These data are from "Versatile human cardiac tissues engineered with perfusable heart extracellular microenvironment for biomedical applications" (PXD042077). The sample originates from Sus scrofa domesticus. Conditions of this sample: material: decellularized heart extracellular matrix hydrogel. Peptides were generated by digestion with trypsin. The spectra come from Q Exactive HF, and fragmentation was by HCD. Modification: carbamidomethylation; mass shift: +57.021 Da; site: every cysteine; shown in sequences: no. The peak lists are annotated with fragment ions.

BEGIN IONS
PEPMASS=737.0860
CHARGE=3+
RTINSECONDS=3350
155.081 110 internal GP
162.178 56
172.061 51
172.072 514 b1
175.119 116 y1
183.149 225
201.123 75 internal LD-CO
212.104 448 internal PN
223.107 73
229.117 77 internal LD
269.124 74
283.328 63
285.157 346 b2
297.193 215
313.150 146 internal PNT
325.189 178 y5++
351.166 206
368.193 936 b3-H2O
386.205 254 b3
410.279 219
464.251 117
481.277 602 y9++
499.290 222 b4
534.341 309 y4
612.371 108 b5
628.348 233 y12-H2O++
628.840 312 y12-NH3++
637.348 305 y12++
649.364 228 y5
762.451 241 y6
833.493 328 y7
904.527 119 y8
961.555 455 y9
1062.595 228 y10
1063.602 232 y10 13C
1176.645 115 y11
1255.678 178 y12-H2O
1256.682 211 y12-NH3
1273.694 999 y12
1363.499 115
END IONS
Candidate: (carb)-QLTLLGGPIPNTGAALDFVLR
Reliability: probable, 90%
PTMs: carbamylation on the N-terminus
Formula: C100H165N27O29
Calculated monoisotopic mass: 2208.2267 Da
Mass error: +4.3 ppm
Share of listed intensity explained: 86%
Bonds covered: 15 of 20
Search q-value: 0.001
Neutral mass: 2208.236 Da
Residues whose order the peaks leave open: G6-I9, F18-L20